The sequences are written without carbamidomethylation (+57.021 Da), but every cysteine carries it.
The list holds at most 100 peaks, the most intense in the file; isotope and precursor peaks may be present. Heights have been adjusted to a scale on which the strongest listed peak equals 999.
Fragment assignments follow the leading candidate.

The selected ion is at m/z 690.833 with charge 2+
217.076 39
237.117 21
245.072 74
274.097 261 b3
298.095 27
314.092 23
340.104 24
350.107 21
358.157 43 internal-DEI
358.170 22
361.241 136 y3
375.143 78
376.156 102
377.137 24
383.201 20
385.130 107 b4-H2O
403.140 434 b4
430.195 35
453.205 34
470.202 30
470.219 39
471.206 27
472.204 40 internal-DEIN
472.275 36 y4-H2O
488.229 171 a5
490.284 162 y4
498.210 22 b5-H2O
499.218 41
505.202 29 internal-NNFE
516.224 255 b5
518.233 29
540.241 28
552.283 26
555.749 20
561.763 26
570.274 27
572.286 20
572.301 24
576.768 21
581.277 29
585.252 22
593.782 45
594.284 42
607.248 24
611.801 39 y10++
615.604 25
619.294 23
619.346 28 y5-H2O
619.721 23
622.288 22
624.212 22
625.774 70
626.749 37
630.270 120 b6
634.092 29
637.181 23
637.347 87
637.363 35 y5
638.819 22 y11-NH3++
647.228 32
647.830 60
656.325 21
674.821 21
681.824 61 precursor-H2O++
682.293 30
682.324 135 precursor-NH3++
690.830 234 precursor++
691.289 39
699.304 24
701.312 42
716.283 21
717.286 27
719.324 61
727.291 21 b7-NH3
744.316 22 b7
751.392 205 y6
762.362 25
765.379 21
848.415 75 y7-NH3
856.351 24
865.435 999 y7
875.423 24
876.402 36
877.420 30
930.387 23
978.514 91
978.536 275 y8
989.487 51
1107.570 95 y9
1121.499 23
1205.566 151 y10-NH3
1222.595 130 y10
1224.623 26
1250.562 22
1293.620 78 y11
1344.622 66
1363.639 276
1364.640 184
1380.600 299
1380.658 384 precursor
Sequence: SADEINNFETLK
Reliability: 99%
PTMs: none; Intensity explained: 61%; Backbone bonds with an ion: 9 of 11; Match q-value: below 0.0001; Measured neutral mass: 1379.651 Da; Order taken from the database: T10-K12

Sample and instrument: Proteins were digested with trypsin.